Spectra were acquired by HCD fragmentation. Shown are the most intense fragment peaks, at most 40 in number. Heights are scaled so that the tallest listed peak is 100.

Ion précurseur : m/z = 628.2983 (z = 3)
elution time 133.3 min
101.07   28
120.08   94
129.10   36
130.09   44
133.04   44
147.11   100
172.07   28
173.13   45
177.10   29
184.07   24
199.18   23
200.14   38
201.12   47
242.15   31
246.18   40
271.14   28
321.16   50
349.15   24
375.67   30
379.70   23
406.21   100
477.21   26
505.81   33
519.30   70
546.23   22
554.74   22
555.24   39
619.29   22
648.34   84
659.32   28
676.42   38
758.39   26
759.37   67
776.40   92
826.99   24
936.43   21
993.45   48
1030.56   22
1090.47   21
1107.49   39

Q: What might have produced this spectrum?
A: GSGFQSIVNGC(cam)QEIC(cam)VK, 99%

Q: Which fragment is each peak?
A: 147.11: y1, 246.18: y2, 406.21: y3, 648.34: y5, 936.43: y7, 993.45: y8, 349.15: b4, 477.21: b5, 776.40: b8, 1107.49: b11, 129.10: y1-H2O, 130.09: y1-NH3, 379.70: y6-H2O²⁺, 184.07: b3-H2O, 546.23: b6-H2O, 659.32: b7-H2O, 758.39: b8-H2O, 759.37: b8-NH3, 1090.47: b11-NH3, 321.16: a4, 172.07: internal NG, 173.13: internal SI-CO, 201.12: internal SI, 271.14: internal VNG, 101.07: Q immonium, 120.08: F immonium, 133.04: C(cam) immonium

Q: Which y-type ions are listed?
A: y1, y2, y3, y5, y7 and y8.